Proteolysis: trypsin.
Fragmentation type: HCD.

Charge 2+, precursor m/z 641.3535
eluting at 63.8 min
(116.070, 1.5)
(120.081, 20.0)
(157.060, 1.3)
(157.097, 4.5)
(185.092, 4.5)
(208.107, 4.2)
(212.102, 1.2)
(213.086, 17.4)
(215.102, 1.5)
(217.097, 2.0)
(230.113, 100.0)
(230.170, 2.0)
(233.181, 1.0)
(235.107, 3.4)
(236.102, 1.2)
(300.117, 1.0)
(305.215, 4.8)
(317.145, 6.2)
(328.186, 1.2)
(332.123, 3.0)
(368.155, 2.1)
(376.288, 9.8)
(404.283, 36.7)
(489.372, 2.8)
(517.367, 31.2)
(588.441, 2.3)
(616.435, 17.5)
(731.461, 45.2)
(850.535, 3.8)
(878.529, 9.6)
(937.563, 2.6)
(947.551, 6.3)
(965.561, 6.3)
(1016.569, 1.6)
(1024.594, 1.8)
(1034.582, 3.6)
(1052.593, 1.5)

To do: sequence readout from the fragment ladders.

The neutral mass calculated from the precursor m/z 641.3535 and charge 2+ is 1280.692 Da.

b ladder, read from the N-terminal end, beginning with a proton (1.007):
b1 404.283: +403.276 = V with the terminal +304.21
b2 517.367: +113.084 = L/I
b3 616.435: +99.068 = V
b4 731.461: +115.026 = D
b5 878.529: +147.068 = F
b6 965.561: +87.032 = S
b7 1052.593: +87.032 = S
From the final b ion to the full peptide (MH+, water subtracted): 211.10 = a gap, perhaps N + P

What the steps support is [TMTpro]-VLVDFSS[gap 211.10]; they leave the rest open. L = Leu or Ile.

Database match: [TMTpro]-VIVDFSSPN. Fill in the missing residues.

The gap of 211.10 is PN, calculated 211.096.
Its calculated mass is 1280.694 Da, and the precursor gives 1280.692.

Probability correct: 99%
Identified fragments:
* 230.113 = y(2)
* 317.145 = y(3)
* 404.283 = b(1)
* 517.367 = b(2)
* 616.435 = b(3)
* 731.461 = b(4)
* 878.529 = b(5)
* 965.561 = b(6)
* 1052.593 = b(7)
* 212.102 = y(2)-H2O
* 213.086 = y(2)-NH3
* 300.117 = y(3)-NH3
* 947.551 = b(6)-H2O
* 1034.582 = b(7)-H2O
* 376.288 = a(1)
* 489.372 = a(2)
* 588.441 = a(3)
* 850.535 = a(5)
* 937.563 = a(6)
* 1024.594 = a(7)
* 157.097 = int(SP-CO)
* 185.092 = int(SP)
* 215.102 = int(VD)
* 217.097 = int(FS-H2O)
* 235.107 = int(FS)
* 328.186 = int(IVD)
* 120.081 = immonium F
* 305.215 = intact tag